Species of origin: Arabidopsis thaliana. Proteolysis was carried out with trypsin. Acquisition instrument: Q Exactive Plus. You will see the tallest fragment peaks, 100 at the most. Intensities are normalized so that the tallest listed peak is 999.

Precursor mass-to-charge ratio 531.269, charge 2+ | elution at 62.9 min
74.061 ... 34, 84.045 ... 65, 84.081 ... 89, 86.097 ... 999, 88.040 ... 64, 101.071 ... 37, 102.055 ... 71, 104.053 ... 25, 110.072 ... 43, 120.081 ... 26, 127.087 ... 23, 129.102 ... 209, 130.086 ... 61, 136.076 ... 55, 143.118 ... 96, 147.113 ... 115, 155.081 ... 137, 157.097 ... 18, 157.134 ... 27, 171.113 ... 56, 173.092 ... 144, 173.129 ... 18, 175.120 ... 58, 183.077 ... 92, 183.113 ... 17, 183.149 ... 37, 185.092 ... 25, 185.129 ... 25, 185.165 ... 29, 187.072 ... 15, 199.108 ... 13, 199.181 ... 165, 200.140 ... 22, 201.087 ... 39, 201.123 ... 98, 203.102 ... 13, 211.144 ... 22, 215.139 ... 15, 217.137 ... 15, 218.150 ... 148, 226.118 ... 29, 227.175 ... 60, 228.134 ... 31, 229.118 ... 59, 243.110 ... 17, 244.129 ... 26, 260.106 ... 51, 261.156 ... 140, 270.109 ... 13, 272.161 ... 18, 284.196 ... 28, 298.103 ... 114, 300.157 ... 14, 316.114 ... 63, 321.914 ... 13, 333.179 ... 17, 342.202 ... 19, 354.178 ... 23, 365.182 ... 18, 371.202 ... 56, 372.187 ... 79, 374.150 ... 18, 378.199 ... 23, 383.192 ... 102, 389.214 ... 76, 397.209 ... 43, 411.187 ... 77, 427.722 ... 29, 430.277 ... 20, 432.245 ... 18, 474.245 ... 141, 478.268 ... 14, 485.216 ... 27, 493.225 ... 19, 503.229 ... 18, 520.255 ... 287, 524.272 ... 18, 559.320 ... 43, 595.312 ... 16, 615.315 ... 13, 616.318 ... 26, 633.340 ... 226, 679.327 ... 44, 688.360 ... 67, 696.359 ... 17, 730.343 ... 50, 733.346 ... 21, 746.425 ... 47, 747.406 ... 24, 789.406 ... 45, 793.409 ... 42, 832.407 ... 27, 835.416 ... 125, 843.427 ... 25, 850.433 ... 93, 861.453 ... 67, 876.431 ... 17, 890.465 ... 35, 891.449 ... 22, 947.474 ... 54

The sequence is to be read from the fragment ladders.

The precursor's neutral mass is 1060.523 Da, given m/z 531.269 and charge 2+.

y ladder as read from the C-terminus, with water plus a proton (19.018) as the base:
y1 147.113: +128.095 = K
y2 261.156: +114.043 = N
y3 389.214: +128.058 = Q
y4 520.255: +131.041 = M
y5 633.340: +113.085 = L/I
y6 746.425: +113.085 = L/I
y7 861.453: +115.028 = D
From the final y ion to the whole peptide (MH+): 200.08 = maybe A + E, or C + P; order not shown

b ions in order from the N-terminus, measured from a proton (1.007):
b2 201.087: +200.080 = maybe A + E, or C + P; order not shown
b3 316.114: +115.027 = D

Putting the steps together: (200.080 Da)DLLMQNK. This is not a full sequence. Mass does not tell L from I, so L stands for either.

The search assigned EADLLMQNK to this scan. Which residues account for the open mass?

EA weighs 200.080, for the gap of 200.080.
Peptide mass: 1060.522 Da (calculated).

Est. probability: 99%
What each peak is: 84.045 imm E-H2O, 84.081 imm K-NH3, 86.097 imm L/I, 88.040 imm D, 101.071 imm Q, 102.055 a1, 104.053 imm M, 129.102 y1-H2O, 130.086 y1-NH3, 147.113 y1, 173.092 a2, 183.077 b2-H2O, 187.072 internal-AD, 199.181 internal-LL-CO, 201.087 b2, 201.123 internal-DL-CO, 227.175 internal-LL, 229.118 internal-DL, 243.110 internal-QN, 244.129 y2-NH3, 260.106 internal-MQ, 261.156 y2, 298.103 b3-H2O, 300.157 internal-ADL, 316.114 b3, 342.202 internal-DLL, 371.202 y3-H2O, 372.187 y3-NH3, 374.150 internal-MQN, 389.214 y3, 411.187 b4-H2O, 503.229 y4-NH3, 520.255 y4, 524.272 b5-H2O, 616.318 y5-NH3, 633.340 y5, 746.425 y6, 861.453 y7
Probably mixed in: IPGPTYVDAK [z=2] - 211.144 b2, 218.150 y2, 333.179 y3, 432.245 y4, 595.312 y5, 696.359 y6, 793.409 y7, 843.427 b8, 850.433 y8